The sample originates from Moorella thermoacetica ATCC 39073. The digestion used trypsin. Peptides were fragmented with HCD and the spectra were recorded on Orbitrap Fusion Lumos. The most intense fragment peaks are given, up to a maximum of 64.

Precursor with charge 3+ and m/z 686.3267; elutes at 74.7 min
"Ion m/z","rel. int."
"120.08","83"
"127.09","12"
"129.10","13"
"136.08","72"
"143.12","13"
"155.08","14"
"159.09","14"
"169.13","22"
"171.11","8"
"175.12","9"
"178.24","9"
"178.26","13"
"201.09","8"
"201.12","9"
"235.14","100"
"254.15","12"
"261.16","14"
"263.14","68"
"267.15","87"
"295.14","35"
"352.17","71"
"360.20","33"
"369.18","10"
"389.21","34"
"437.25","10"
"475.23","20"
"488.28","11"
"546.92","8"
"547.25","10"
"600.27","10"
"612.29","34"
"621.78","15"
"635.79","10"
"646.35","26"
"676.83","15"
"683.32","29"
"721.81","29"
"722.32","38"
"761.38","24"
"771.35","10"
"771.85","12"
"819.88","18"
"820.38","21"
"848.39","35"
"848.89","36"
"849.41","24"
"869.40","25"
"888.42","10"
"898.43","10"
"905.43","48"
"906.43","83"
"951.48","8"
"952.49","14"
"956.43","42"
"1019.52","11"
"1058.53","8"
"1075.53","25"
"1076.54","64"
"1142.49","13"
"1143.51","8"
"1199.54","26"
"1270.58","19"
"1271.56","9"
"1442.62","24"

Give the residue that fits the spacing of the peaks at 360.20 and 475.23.
The spacing comes out at 115.03. That corresponds to aspartate (D), residue mass 115.03.

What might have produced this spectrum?
VYVGPVGDAGWSWAHDQGR, firm

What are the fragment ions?
immonium Y at 136.08, immonium W at 159.09, y1 at 175.12, a2 at 235.14, internal VGP at 254.15, b2 at 263.14, y3 at 360.20, internal PVGD at 369.18, y4 at 475.23, y10++ at 600.27, y5 at 612.29, y11++ at 635.79, y6 at 683.32, y13++ at 721.81, y13++ M+1 at 722.32, y14++ at 771.35, y14++ M+1 at 771.85, y15++ at 819.88, y15++ M+1 at 820.38, y16++ at 848.39, y7 at 869.40, y8 at 956.43, y10 at 1199.54, y11 at 1270.58, y13 at 1442.62

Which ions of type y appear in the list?
y1, y3, y4, y5, y6, y7, y8, y10, y11, y13, y14, y15 and y16.

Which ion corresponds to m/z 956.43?
The peak at m/z 956.43 is y8: the last 8 residues (SWAHDQGR), charge 1+.

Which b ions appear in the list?
b2.

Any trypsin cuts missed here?
No, none.